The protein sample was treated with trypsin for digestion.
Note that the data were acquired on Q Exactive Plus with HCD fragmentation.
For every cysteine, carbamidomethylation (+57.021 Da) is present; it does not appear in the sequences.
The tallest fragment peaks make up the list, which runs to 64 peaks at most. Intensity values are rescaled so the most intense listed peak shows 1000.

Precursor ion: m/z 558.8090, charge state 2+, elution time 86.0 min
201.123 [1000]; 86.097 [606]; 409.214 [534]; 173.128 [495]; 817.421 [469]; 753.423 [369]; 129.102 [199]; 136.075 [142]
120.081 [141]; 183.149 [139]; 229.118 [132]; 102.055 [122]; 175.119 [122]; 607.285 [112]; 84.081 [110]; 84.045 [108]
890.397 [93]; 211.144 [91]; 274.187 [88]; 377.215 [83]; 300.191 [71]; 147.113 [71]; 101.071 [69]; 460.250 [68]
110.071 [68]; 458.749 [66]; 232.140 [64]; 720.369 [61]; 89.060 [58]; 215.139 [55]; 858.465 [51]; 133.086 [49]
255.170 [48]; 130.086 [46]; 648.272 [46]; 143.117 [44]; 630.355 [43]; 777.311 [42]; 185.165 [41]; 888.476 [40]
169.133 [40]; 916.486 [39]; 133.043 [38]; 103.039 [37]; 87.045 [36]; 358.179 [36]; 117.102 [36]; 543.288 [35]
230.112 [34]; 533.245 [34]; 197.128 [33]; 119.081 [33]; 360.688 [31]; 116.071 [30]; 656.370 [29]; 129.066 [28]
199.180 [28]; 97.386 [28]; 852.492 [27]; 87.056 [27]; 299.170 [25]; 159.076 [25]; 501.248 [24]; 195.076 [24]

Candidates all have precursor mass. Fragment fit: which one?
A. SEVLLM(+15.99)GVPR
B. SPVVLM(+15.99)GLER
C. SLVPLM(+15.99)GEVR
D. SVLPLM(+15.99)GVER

C

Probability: 99%
Peak labels: 84.05 = immonium E-H2O, 86.10 = immonium L/I, 102.06 = immonium E, 169.13 = VP-CO internal, 173.13 = a2, 175.12 = y1, 183.15 = PL-CO internal, 197.13 = VP internal, 201.12 = b2, 211.14 = PL internal, 229.12 = EV internal, 274.19 = y2, 300.19 = b3, 358.18 = PLM(+15.99) internal, 360.69 = y6++, 377.22 = y7-CH4SO++, 409.21 = y7++, 458.75 = y8++, 460.25 = y4, 543.29 = y5-CH4SO, 607.29 = y5, 656.37 = y6-CH4SO, 720.37 = y6, 753.42 = y7-CH4SO, 817.42 = y7, 852.49 = y8-CH4SO, 916.49 = y8